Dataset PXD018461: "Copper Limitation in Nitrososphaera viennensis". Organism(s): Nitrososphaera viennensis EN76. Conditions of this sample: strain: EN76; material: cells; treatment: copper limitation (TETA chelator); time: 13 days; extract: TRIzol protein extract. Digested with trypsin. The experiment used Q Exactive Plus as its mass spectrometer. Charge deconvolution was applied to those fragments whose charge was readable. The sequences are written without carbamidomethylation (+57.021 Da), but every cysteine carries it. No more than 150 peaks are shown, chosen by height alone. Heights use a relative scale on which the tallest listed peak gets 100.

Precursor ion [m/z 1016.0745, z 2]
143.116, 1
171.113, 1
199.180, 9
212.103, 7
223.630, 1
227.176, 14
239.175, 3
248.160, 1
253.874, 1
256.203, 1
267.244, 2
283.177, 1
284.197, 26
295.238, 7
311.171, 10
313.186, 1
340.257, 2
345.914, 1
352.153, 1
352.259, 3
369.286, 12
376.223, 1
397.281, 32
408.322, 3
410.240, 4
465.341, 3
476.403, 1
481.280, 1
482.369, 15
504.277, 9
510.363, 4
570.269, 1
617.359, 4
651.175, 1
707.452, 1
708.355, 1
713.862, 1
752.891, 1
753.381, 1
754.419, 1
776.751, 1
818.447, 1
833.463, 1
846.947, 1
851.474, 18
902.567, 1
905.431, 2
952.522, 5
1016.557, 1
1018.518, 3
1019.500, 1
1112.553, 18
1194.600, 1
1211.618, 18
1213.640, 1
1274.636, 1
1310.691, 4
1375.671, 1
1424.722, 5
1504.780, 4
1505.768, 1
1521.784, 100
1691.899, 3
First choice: LLLGLPNVVCTPHIGAQTK
Posterior probability: 0.99
Modified residues: only the fixed ones | Chemical formula: C91H155N25O25S | Monoisotopic mass: 2030.1347 Da | Precursor mass error: -0.1 ppm | Share of listed intensity explained: 88% | Backbone bonds with an ion: 15 of 18 | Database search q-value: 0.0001 | Source protein: 2-hydroxyacid dehydrogenase (NVIE_016370, A0A060HH33) | Order not fixed by the main ion series: G15-A16, T18-K19
Annotated peaks: 1521.784 y14 | 397.281 b4 | 284.197 int LLG | 1211.618 y11 | 1112.553 y10 | 851.474 y8 | 482.369 a5 | 227.176 b2 | 369.286 a4 | 311.171 int PNV | 199.180 a2 | 504.277 y5 | 212.103 int PN | 1424.722 y13 | 952.522 y9 | 617.359 y6 | 1310.691 y12 | 510.363 b5 | 410.240 int PNVV | 1691.899 y16 | 340.257 b3 | 248.160 y2 | 171.113 int LG | 754.419 y7 | 570.269 int PNVVC | 1194.600 y11-NH3 | 833.463 y8-H2O | 902.567 b9-NH3 | 313.186 int NVV | 376.223 y3 | 143.116 int LG-CO